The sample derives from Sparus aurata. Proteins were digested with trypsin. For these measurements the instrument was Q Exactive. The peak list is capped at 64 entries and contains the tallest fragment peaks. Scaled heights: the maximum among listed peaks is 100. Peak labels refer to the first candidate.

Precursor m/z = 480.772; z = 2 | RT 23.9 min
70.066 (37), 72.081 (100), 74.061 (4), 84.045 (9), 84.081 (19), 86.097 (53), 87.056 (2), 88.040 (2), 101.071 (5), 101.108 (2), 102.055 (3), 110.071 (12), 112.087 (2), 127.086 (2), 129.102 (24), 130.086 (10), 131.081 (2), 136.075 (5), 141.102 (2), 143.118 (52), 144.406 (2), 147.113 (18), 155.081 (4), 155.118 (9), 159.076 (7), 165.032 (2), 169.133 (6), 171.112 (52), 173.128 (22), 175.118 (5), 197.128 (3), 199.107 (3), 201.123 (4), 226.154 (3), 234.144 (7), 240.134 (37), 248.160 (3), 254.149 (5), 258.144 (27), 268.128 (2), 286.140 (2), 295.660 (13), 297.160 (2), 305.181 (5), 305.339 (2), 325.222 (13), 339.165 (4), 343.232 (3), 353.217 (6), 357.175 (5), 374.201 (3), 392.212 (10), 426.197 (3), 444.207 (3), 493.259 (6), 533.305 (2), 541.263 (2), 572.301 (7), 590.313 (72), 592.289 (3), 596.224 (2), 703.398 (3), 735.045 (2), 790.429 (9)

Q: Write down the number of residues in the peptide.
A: Peptide length = 10 residues.

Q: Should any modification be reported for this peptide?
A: Negative.

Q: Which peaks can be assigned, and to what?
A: imm. P (70.066), imm. V (72.081), imm. T (74.061), imm. K-NH3 (84.081), imm. L/I (86.097), imm. K (101.108), y_1-H2O (129.102), y_1-NH3 (130.086), internal AS-CO (131.081), a_2 (143.118), y_1 (147.113), internal AS (159.076), b_2 (171.112), internal SI-CO (173.128), internal PT (199.107), internal SI (201.123), y_2 (234.144), b_3-H2O (240.134), b_3 (258.144), internal PTS-H2O (268.128), internal PTS (286.140), y_6²⁺ (295.660), y_3 (305.181), b_4-H2O (353.217), internal PTSA (357.175), y_4-H2O (374.201), y_4 (392.212), internal PTSAS (444.207), y_5 (493.259), y_6-H2O (572.301), y_6 (590.313), y_7 (703.398), y_8 (790.429)

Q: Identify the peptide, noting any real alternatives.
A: VASIPTSASK
Confidence: 0.99

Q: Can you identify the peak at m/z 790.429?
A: m/z 790.429 is assigned as y_8, that is, the last 8 residues (SIPTSASK), charge 1+.

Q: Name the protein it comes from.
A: Myosin, light chain kinase 5 (mylk5, A0A671XSJ6), residues 154 to 163.

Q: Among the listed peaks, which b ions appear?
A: b2 and b3.

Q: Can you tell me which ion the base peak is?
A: The annotation at m/z 72.081 is imm. V, which stands for the immonium ion of valine.